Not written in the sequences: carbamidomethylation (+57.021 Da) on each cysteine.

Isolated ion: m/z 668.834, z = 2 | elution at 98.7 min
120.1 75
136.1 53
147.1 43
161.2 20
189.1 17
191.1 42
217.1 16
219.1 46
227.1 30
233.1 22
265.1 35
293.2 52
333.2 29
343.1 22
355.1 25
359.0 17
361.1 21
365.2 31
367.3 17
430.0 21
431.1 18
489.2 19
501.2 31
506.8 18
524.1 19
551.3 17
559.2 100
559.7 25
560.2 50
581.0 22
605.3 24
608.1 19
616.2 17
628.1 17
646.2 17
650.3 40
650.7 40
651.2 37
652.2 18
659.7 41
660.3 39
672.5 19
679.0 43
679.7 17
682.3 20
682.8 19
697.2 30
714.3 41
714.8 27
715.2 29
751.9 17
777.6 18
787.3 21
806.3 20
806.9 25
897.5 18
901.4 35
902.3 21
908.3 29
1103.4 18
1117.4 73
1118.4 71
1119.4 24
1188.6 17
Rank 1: KSDGGDM[Oxidation]TVVRR
Certainty: speculative, 35%
Precursor neutral mass: 1335.653 Da
Assignments:
659.7,parent-H2O++
777.6,y(6)+

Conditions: Species: Mus musculus. Peptides were produced with trypsin as the protease. The mass spectrometer used was Orbitrap Fusion Lumos, with HCD as the fragmentation method. Low-resolution MS/MS; allow 0.5 m/z on fragment masses.